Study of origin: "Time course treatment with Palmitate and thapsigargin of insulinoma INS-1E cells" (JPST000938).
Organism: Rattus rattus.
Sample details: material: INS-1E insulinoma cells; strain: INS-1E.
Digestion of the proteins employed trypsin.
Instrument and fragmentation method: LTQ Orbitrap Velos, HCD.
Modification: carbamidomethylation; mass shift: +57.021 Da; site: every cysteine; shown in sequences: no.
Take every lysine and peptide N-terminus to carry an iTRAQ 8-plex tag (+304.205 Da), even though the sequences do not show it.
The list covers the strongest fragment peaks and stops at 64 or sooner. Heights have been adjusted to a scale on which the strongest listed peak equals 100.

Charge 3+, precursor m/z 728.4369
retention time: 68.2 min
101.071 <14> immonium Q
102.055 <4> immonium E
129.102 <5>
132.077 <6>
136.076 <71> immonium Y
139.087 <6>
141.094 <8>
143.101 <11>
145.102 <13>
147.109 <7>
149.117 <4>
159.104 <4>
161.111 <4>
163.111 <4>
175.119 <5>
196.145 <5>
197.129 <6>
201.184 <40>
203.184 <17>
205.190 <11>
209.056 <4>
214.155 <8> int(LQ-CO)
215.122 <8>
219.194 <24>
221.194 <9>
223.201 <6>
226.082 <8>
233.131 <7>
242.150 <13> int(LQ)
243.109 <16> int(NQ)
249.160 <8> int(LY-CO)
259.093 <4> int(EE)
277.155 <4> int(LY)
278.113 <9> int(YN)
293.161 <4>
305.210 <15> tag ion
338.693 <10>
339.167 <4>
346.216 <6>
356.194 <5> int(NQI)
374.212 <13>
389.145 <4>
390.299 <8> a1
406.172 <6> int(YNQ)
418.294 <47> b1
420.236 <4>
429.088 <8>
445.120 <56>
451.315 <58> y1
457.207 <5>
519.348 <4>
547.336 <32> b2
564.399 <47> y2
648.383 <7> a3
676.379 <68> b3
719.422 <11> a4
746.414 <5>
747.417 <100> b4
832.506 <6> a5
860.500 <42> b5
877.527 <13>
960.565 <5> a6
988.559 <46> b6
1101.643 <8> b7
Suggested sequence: IEEALQLYNQIIK
Certainty: near certain, 99%
PTMs: only the fixed ones; Molecular formula: C86[13C]14H167N23[15N]2O28; Theoretical neutral mass: 2182.2823 Da; Precursor error: +3.0 ppm; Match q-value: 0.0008; Observed mass: 2182.289 Da